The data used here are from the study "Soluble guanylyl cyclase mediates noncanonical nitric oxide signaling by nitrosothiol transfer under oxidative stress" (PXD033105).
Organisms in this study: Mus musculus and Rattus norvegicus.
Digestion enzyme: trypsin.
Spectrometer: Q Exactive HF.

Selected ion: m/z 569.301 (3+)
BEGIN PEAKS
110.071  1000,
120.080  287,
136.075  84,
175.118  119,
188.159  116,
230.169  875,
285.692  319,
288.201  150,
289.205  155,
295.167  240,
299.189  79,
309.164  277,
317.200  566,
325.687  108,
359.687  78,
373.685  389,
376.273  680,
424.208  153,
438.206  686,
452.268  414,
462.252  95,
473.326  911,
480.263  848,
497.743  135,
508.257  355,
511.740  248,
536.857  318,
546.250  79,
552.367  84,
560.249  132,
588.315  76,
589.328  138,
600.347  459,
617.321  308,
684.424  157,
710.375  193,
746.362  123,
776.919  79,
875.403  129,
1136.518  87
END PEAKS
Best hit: (+229.16)-SYHEEFNPPK(+229.16) - 0.99
Mods: a TMT 6/10/11-plex tag on the N-terminus and a TMT 6/10/11-plex tag on K10 | Monoisotopic mass: 1704.8877 Da | Cleavages seen: 9 of 9 | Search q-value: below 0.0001 | Precursor neutral mass: 1704.881 Da
Labelled peaks: 110.07 -> imm(H), 473.33 -> y2+, 230.17 -> tag ion, 480.26 -> b2+, 438.21 -> b5++, 376.27 -> y1+, 317.20 -> b1+, 452.27 -> a2+, 373.69 -> b4++, 285.69 -> y3++, 617.32 -> b3+, 120.08 -> imm(F), 309.16 -> b3++, 511.74 -> b6++, 684.42 -> y4+, 289.21 -> a1+, 589.33 -> a3+, 560.25 -> b7-NH3++, 875.40 -> b5+, 746.36 -> b4+, 462.25 -> b2-H2O+, 1136.52 -> b7+, 552.37 -> y3-H2O+, 136.08 -> imm(Y)